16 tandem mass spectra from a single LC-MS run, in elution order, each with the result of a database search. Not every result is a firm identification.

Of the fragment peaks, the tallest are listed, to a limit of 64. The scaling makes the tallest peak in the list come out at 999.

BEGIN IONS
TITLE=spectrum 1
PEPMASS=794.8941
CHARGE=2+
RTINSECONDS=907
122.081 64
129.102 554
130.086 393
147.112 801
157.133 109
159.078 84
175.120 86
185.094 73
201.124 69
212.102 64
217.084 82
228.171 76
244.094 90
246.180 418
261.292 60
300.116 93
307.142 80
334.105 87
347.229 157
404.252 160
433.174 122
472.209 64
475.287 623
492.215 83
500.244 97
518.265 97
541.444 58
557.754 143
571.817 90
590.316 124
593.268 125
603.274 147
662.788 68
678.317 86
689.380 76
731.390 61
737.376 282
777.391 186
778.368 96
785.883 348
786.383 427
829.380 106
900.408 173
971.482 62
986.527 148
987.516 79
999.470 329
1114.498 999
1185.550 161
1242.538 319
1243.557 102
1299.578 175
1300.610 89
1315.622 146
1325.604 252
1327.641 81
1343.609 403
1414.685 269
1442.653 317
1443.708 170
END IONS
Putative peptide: DTTERPEAVDAGTVK, 99%
Error: -0.2 ppm; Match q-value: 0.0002
Matched peaks:
- y1, 147.112
- y2, 246.180
- y3, 347.229
- y4, 404.252
- y5, 475.287
- y6, 590.316
- y7, 689.380
- y10, 986.527
- y11++, 571.817
- y14++, 737.376
- b2, 217.084
- b5, 603.274
- b7, 829.380
- b8, 900.408
- b9, 999.470
- b9++, 500.244
- b10, 1114.498
- b10++, 557.754
- b11, 1185.550
- b11++, 593.268
- b12, 1242.538
- b13, 1343.609
- b14, 1442.653
- y1-H2O, 129.102
- y1-NH3, 130.086
- y2-H2O, 228.171
- b3-H2O, 300.116
- b13-H2O, 1325.604
- a9, 971.482
- a13, 1315.622
- a14, 1414.685
- prec-H2O++, 785.883
- prec-NH3++, 786.383
- internal GT, 159.078
- internal TV, 201.124
- internal DAG, 244.094

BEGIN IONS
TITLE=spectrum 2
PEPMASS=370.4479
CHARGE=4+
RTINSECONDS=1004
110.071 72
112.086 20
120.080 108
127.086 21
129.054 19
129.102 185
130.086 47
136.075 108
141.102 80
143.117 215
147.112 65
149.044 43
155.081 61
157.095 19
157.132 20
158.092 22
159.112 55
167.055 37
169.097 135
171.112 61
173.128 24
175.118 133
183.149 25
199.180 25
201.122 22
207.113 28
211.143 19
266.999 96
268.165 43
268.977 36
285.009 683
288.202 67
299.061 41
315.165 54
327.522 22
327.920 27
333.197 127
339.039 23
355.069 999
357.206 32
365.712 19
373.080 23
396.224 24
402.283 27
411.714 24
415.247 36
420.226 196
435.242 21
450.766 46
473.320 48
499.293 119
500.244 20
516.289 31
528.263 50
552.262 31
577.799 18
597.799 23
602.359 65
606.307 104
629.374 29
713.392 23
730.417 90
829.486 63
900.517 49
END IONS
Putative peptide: AVPGVTDHREELR, 99%
Error: -0.8 ppm; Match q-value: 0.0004
Matched peaks:
- y1, 175.118
- y2, 288.202
- y6++, 420.226
- y8++, 528.263
- y9++, 577.799
- y10++, 606.307
- y11++++, 327.920
- b2, 171.112
- b3, 268.165
- y1-NH3, 158.092
- y6-NH3++, 411.714
- y10-NH3++, 597.799
- a2, 143.117
- H immonium, 110.071
- R-NH3 immonium, 112.086

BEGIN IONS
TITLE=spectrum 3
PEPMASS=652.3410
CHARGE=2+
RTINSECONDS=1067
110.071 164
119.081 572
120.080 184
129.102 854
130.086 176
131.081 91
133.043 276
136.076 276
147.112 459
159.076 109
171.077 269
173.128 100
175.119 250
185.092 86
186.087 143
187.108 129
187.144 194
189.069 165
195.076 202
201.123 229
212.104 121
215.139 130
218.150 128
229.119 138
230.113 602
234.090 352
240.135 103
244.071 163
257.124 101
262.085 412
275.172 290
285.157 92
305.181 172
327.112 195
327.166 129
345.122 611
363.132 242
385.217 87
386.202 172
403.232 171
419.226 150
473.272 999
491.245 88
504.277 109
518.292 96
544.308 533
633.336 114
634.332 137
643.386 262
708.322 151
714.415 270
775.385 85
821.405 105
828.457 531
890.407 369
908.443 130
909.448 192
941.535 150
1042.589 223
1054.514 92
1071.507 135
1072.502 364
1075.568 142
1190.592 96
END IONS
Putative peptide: IDSGAQTIVGTNK, 90%
Error: -8.0 ppm; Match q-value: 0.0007
Matched peaks:
- y1, 147.112
- y4, 419.226
- y5, 518.292
- y11, 1075.568
- y12, 1190.592
- b2, 229.119
- y1-H2O, 129.102
- y1-NH3, 130.086
- y7-H2O, 714.415
- a2, 201.123

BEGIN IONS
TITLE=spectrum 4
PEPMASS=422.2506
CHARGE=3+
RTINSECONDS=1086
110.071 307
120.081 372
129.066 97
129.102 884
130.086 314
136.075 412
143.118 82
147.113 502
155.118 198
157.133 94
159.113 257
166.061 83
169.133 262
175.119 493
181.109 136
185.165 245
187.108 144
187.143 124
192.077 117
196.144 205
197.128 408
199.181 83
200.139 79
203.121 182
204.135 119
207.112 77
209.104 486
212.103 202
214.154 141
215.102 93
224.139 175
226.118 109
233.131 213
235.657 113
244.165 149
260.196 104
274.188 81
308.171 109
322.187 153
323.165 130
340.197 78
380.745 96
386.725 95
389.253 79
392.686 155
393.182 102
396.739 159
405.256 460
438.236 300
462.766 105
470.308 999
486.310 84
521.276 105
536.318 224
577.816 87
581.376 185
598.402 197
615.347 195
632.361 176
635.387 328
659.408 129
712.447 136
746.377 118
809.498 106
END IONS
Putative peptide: QLVDPNKPVVR, 99%
Error: +0.0 ppm; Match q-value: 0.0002
Matched peaks:
- y1, 175.119
- y2, 274.188
- y4, 470.308
- y4++, 235.657
- y5, 598.402
- y6, 712.447
- y7, 809.498
- y7++, 405.256
- y8++, 462.766
- y5-NH3, 581.376
- y7-NH3++, 396.739
- b2-H2O, 224.139
- b4-H2O, 438.236
- a2, 214.154
- internal PNK, 340.197
- internal PNKPV, 536.318
- internal PNKPVV, 635.387

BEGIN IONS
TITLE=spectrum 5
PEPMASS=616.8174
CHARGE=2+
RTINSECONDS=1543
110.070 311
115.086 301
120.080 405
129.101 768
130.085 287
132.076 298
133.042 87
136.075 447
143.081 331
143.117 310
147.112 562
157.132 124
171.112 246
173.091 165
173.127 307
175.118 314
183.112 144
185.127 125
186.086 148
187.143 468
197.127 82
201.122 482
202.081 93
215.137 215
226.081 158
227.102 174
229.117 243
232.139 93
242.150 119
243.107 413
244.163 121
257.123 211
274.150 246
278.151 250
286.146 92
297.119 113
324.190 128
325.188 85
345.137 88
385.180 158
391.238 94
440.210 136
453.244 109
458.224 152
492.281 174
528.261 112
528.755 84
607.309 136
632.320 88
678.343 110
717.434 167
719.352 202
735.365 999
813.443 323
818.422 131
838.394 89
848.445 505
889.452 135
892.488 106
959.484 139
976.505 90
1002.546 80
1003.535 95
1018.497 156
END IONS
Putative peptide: AANQLGADTLMK, 99%
Error: -2.3 ppm; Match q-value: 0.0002
Matched peaks:
- y1, 147.112
- y2, 278.151
- y3, 391.238
- y4, 492.281
- y5, 607.309
- y6, 678.343
- y7, 735.365
- y8, 848.445
- y9, 976.505
- b2, 143.081
- b3, 257.123
- b4, 385.180
- y1-H2O, 129.101
- y1-NH3, 130.085
- y9-NH3, 959.484
- a2, 115.086
- internal LGA, 242.150
- internal GADT, 345.137

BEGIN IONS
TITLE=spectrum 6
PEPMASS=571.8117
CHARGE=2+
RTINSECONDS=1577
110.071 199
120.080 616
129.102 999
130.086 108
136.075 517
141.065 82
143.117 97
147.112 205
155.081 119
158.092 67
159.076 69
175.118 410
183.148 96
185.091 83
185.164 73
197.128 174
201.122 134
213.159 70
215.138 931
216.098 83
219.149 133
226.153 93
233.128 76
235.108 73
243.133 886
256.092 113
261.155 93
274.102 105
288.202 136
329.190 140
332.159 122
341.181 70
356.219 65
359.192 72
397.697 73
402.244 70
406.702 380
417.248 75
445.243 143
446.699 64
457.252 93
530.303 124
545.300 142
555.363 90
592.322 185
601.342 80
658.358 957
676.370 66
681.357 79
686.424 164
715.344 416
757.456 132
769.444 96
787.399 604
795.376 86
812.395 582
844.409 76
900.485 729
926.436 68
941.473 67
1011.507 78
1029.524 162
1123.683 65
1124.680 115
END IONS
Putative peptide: LELEGAQNLR, 99%
Error: -0.3 ppm; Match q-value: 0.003
Matched peaks:
- y1, 175.118
- y2, 288.202
- y3, 402.244
- y4, 530.303
- y5, 601.342
- y6, 658.358
- y7, 787.399
- y8, 900.485
- y9, 1029.524
- b2, 243.133
- b3, 356.219
- y1-NH3, 158.092
- y9-H2O, 1011.507
- a2, 215.138
Looks chimeric with: KPSFLITNPGSNQGPR, charge 3, m/z 571.64; its peaks: b2 226.153, y3 329.190, y4 457.252, b6 686.424, y7 715.344, y8 812.395, y9 926.436

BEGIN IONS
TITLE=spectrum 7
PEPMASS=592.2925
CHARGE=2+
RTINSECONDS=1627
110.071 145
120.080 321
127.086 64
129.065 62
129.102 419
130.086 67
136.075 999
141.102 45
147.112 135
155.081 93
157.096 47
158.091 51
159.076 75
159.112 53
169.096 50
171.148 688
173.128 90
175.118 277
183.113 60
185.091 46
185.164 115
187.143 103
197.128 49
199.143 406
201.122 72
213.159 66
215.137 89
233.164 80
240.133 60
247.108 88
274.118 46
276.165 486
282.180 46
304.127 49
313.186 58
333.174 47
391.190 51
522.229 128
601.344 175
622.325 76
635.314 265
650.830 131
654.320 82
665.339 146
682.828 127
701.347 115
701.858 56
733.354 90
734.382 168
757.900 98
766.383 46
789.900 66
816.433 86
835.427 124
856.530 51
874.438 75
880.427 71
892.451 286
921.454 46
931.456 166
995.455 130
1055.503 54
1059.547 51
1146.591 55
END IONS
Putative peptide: GAYGTVIMDTR, 99%
Error: +0.1 ppm; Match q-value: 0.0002
Matched peaks:
- y1, 175.118
- y2, 276.165
- y3, 391.190
- y4, 522.229
- y5, 635.314
- y6, 734.382
- y7, 835.427
- y8, 892.451
- y9, 1055.503
- b2, 129.065
- y1-NH3, 158.091
- y8-H2O, 874.438
- b3-H2O, 274.118
- Y immonium, 136.075
Looks chimeric with: VVLTGPSKDNTPM[Oxidation]FVR, charge 3, m/z 592.98; its peaks: b2 199.143, y5 665.339, y6 766.383, y7 880.427, y8 995.455

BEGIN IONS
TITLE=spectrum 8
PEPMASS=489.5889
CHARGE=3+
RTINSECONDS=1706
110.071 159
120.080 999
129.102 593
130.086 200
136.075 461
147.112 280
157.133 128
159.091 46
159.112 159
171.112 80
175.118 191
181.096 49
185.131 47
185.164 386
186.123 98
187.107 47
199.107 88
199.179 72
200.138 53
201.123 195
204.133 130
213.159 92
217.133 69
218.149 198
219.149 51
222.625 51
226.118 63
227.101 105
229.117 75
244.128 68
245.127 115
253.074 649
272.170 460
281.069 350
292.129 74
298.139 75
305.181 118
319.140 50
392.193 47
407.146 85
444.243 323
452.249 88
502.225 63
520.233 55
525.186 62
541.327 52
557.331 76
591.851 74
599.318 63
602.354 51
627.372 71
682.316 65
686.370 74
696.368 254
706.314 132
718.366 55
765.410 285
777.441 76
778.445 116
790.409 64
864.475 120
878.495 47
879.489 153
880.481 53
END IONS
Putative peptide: FDKYQVELPEAK, 99%
Error: -0.3 ppm; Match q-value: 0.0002
Matched peaks:
- y1, 147.112
- y2, 218.149
- y4, 444.243
- y4++, 222.625
- y5, 557.331
- y6, 686.370
- b5, 682.316
- y1-H2O, 129.102
- y1-NH3, 130.086
- y2-H2O, 200.138
- y2-NH3, 201.123
- internal PEA, 298.139
- F immonium, 120.080
- Y immonium, 136.075

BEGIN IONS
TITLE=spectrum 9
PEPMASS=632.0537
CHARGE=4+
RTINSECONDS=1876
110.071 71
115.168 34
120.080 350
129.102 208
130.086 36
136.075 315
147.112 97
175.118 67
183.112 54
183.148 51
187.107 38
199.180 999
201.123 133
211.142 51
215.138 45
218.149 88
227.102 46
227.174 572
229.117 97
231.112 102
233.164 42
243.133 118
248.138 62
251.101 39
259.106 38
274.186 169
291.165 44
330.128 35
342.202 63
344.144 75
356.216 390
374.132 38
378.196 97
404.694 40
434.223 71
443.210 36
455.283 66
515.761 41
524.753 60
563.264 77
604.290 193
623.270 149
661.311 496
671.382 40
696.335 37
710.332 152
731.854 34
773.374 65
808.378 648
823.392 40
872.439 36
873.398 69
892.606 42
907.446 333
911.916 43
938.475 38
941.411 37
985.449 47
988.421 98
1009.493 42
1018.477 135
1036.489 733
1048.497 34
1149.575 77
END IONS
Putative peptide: LDDVIFSDSAATSGHHVGETPDVR, 99%
Error: +1.1 ppm; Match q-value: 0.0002
Matched peaks:
- y1, 175.118
- y2, 274.186
- y7, 773.374
- y8, 872.439
- y9, 1009.493
- y13++, 696.335
- y14++, 731.854
- y18++, 911.916
- y19++, 985.449
- b2, 229.117
- b3, 344.144
- b4, 443.210
- a2, 201.123
- H immonium, 110.071
- F immonium, 120.080
Looks chimeric with: IIEVFGPESSGK, charge 2, m/z 631.83; its peaks: y1 147.112, b2 227.174, y3 291.165, b3 356.216, y4 378.196, b4 455.283, y6 604.290, y7 661.311, y8 808.378, y9 907.446, y10 1036.489, y11 1149.575

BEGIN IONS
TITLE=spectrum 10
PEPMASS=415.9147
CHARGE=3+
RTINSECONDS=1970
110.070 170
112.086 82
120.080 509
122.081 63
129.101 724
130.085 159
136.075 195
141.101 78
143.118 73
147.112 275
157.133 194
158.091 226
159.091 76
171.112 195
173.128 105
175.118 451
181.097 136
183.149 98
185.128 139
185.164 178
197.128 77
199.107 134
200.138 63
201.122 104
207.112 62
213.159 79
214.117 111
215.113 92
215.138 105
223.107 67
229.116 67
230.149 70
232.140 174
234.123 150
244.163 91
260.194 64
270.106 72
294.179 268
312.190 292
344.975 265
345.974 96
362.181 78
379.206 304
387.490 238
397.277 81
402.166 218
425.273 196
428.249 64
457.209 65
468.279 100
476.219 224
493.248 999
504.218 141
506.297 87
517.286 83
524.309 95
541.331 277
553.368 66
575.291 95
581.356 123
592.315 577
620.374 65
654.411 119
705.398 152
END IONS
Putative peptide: TKPTLLVNFGR, 95%
Error: -1.5 ppm; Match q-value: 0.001
Matched peaks:
- y1, 175.118
- y2, 232.140
- y3, 379.206
- y4, 493.248
- y5, 592.315
- y6, 705.398
- b2, 230.149
- b4, 428.249
- b5, 541.331
- b6, 654.411
- y1-NH3, 158.091
- y2-NH3, 215.113
- y3-NH3, 362.181
- y4-NH3, 476.219
- y5-NH3, 575.291
- b5-NH3, 524.309
- internal PT-CO, 171.112
- internal PT-H2O, 181.097
- internal LV-CO, 185.164
- internal TL-H2O, 197.128
- internal PT, 199.107
- internal LV, 213.159
- internal VN, 214.117
- internal TL, 215.138
- internal PTL-H2O, 294.179
- internal PTL, 312.190
- internal PTLL, 425.273
- R-NH3 immonium, 112.086
- F immonium, 120.080

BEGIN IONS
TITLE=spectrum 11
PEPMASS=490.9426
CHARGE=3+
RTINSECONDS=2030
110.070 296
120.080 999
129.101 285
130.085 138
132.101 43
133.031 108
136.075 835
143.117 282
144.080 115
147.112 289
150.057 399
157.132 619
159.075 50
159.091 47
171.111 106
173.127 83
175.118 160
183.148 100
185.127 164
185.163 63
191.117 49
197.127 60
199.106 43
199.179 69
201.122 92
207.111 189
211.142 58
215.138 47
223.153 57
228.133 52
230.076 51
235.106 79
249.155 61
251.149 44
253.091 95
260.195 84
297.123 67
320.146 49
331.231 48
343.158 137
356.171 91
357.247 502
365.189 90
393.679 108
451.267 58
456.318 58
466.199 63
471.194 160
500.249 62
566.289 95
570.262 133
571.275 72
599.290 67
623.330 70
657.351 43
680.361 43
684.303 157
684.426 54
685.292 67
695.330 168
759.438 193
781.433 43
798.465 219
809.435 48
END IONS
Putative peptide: YAVQHIPTMVALK, 99%
Error: -0.3 ppm; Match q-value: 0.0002
Matched peaks:
- y1, 147.112
- y2, 260.195
- y3, 331.231
- y7, 759.438
- b2, 235.106
- b5, 599.290
- y1-H2O, 129.101
- y1-NH3, 130.085
- a2, 207.111
- internal VQH, 365.189
- internal PTMVA, 500.249
- H immonium, 110.070
- Y immonium, 136.075

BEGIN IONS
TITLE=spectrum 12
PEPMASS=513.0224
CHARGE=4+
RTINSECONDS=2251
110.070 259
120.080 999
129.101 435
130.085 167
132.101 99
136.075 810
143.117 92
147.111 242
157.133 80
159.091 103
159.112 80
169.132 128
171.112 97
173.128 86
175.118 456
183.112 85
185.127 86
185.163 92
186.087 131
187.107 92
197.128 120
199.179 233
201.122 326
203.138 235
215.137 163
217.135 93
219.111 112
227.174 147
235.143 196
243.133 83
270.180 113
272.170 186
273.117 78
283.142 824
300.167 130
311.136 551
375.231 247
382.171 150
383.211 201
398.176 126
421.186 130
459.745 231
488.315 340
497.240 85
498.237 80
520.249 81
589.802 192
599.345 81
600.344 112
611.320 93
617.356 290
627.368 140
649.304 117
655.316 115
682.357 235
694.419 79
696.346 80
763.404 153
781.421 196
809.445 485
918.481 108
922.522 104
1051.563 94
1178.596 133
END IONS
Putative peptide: VSANAALIMPYHVALDHAR, 99%
Error: -1.0 ppm; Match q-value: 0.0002
Matched peaks:
- y1, 175.118
- y3, 383.211
- y4, 498.237
- y5, 611.320
- y6, 682.357
- y7, 781.421
- y8, 918.481
- y8++, 459.745
- y10, 1178.596
- y10++, 589.802
- y11++, 655.316
- b2, 187.107
- a2, 159.112
- internal SAN, 273.117
- internal PYH, 398.176
- H immonium, 110.070
- Y immonium, 136.075

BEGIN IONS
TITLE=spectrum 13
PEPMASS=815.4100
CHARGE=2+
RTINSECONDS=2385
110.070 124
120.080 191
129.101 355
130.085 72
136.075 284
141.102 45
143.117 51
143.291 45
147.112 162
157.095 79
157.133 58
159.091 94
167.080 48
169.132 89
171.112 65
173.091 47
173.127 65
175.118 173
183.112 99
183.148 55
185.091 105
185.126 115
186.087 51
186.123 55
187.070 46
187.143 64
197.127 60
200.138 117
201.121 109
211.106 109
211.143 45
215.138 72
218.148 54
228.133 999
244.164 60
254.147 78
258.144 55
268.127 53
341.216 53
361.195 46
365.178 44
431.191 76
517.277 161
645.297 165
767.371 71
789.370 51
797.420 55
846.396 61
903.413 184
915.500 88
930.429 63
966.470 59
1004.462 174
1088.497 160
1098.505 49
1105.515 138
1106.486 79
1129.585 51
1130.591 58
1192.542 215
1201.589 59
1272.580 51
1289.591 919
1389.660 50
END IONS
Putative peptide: INIPSTTGGNWQWR, 50% / LNIPSTTGGNWQWR, 50%
I/L variants: identical fragment masses.
Matched peaks, taking the likeliest candidate:
- y1, 175.118
- y2, 361.195
- y5, 789.370
- y6, 846.396
- y7, 903.413
- y8, 1004.462
- y9, 1105.515
- y10, 1192.542
- y11, 1289.591
- y11++, 645.297
- b2, 228.133
- b3, 341.216
- b2-NH3, 211.106
- a2, 200.138
- internal PS-CO, 157.095
- internal PS-H2O, 167.080
- internal IP-CO, 183.148
- internal PS, 185.091
- internal IP, 211.143
- W immonium, 159.091

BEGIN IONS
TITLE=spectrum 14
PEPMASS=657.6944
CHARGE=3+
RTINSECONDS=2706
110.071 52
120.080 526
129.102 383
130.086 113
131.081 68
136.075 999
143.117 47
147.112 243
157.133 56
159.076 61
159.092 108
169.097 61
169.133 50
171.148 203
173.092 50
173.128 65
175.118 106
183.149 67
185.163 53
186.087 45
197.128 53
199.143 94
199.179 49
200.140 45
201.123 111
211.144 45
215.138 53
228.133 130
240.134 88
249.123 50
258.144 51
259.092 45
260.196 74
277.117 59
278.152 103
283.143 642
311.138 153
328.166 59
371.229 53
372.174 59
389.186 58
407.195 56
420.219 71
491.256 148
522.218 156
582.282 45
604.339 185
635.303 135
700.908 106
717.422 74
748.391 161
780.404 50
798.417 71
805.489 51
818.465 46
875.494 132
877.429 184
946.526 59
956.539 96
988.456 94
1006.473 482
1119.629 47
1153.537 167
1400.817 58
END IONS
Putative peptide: MPVIGGATALNAGTLIATGSR, 90%
Error: -0.3 ppm; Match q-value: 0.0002
Matched peaks:
- y1, 175.118
- y4, 420.219
- y5, 491.256
- y6, 604.339
- y7, 717.422
- y8, 818.465
- y9, 875.494
- y10, 946.526
- b3, 328.166
- b9, 798.417
- b9-H2O, 780.404

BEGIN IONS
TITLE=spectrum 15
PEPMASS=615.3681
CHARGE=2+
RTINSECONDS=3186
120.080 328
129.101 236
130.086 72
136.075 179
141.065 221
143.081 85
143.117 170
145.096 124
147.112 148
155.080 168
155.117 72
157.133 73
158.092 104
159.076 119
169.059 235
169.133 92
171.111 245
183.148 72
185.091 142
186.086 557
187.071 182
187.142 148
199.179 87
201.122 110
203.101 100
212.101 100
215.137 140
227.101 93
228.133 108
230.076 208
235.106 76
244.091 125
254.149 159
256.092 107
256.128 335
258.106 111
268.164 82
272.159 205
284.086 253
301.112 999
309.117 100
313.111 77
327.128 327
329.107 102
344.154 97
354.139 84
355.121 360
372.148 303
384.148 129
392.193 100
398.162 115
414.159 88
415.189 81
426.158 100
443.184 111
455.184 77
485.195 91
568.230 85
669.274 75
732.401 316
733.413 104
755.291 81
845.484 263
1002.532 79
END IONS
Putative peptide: VATLLGGLLNMK, 99%
Error: +0.3 ppm; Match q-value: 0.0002
Matched peaks:
- y1, 147.112
- y3, 392.193
- y7, 732.401
- y8, 845.484
- b2, 171.111
- b3, 272.159
- y1-H2O, 129.101
- y1-NH3, 130.086
- b3-H2O, 254.149
- a2, 143.117

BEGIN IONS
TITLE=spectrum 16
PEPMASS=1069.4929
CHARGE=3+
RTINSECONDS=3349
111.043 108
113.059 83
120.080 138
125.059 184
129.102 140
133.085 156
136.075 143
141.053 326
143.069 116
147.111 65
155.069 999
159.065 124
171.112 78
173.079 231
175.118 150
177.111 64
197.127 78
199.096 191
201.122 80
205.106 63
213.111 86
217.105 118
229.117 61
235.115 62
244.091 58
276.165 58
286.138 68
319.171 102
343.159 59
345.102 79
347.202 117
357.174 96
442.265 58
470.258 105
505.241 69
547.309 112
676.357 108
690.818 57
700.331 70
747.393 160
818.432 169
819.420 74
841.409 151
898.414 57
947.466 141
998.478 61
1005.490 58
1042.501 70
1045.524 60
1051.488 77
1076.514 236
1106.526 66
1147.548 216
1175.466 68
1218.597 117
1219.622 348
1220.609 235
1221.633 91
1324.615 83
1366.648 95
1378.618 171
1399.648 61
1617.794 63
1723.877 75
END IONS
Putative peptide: LAGDLPENWSDTVMDALC[Carbamidomethyl]AAEEAAETVATR, 90%
Error: +0.8 ppm; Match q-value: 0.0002
Matched peaks:
- y1, 175.118
- y2, 276.165
- y3, 347.202
- y5, 547.309
- y6, 676.357
- y7, 747.393
- y8, 818.432
- y9, 947.466
- y10, 1076.514
- y11, 1147.548
- y12, 1218.597
- y13, 1378.618
- b4, 357.174
- b5, 470.258
- a5, 442.265
- internal AGD, 244.091
- internal GDL, 286.138

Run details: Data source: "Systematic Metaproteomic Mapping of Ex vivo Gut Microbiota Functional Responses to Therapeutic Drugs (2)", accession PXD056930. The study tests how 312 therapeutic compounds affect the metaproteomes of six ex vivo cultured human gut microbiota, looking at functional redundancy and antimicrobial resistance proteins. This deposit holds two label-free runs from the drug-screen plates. Recorded for this sample: organism: human gut metagenome; material: feces (ex vivo cultured gut microbiota). Protein cleavage by trypsin. Mass spectrometer: Orbitrap Exploris 480. Fragmentation method: HCD.